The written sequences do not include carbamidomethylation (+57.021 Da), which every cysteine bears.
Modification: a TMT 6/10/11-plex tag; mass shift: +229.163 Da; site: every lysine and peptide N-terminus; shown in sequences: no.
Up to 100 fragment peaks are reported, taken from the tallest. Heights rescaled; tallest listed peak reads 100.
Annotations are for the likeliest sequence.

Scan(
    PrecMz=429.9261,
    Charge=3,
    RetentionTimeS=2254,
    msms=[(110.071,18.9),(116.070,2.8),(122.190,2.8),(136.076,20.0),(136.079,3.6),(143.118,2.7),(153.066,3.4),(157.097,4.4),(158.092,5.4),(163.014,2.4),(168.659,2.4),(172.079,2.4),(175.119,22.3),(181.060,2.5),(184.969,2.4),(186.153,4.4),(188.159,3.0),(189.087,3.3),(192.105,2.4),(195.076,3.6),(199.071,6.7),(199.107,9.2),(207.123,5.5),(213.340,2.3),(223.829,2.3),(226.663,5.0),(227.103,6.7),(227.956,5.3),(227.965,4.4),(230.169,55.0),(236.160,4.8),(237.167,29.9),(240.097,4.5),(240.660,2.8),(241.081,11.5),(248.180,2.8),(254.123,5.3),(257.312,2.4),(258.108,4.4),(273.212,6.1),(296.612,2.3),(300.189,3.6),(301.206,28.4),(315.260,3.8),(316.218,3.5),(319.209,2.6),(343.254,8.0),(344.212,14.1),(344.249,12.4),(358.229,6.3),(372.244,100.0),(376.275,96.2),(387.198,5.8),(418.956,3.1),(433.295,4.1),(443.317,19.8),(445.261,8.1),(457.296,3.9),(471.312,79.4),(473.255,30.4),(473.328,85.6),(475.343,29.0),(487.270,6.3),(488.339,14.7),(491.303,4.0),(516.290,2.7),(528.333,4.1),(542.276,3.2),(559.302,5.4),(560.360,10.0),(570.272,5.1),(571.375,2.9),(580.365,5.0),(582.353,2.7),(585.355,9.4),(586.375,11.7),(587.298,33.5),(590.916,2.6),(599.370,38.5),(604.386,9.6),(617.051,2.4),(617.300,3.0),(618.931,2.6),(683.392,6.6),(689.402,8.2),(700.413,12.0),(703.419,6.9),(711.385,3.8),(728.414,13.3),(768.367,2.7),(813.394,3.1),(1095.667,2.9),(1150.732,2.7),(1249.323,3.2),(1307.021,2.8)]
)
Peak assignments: {"whole tag": 230.17, "y_2 2+": 237.17, "QE-H2O internal": 240.10, "QE internal": 258.11, "a_1": 273.21, "b_1": 301.21, "a_2": 344.25, "b_2": 372.24, "y_1": 376.28, "a_3": 443.32, "b_3": 471.31, "y_2": 473.33, "y_3": 560.36, "a_4": 571.38, "b_4": 599.37, "y_4": 689.40, "a_5": 700.41, "b_5-NH3": 711.39, "b_5": 728.41}
Top candidate: AAVQESPK
Estimated confidence: secure
Other contenders: none found
Share of listed intensity explained: 56%; Cleavages seen: 7 of 7; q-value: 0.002; Residues the ladder does not order: none

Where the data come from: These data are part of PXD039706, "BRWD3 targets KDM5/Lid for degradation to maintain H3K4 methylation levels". Species of origin: Drosophila melanogaster. Sample details: material: embryos; time: 18-24 h after egg laying; extract: anti-HA immunoprecipitation; mixed conditions: BRWD3-HA IP and Oregon-R control IP, 3 replicates each. Cleaved with trypsin. Run on Orbitrap Fusion, fragmented with HCD.